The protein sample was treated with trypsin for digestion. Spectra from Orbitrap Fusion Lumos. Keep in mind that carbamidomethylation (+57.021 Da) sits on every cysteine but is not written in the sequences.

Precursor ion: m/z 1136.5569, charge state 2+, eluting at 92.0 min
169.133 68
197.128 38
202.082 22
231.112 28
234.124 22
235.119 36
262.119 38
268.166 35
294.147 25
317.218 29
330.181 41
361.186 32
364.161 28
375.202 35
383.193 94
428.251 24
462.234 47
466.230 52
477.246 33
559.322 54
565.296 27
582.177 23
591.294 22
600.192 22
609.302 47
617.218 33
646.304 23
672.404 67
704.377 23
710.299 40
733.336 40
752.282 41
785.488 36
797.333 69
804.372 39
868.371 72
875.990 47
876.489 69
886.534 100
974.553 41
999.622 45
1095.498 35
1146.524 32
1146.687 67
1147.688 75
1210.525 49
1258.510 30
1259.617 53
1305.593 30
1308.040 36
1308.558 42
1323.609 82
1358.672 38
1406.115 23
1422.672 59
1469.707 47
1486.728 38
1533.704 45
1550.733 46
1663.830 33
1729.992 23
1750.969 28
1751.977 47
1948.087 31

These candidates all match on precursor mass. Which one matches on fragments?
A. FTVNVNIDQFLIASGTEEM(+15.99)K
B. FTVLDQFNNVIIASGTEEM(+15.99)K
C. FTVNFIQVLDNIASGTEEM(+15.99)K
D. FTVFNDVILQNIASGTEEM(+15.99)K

The answer is C. How many b and y ions match? 5 for A, 4 for B, 12 for C and 7 for D.

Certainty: 0.90
Ion assignments:
b2-H2O: 231.112
y2: 294.147
b3-H2O: 330.181
internal-VNF: 361.186
internal-NFI: 375.202
b4: 462.234
b5-H2O: 591.294
b5: 609.302
y6-CH4SO: 646.304
b6-H2O: 704.377
y6: 710.299
y7-CH4SO: 733.336
y7: 797.333
y8-CH4SO: 804.372
y8: 868.371
y10: 1095.498
y11-CH4SO: 1146.524
y11: 1210.525
y12-CH4SO: 1259.617
y12-H2O: 1305.593
y12: 1323.609
y13-CH4SO: 1358.672
y13: 1422.672
y14-CH4SO: 1486.728
y14-NH3: 1533.704
y14: 1550.733
y15: 1663.830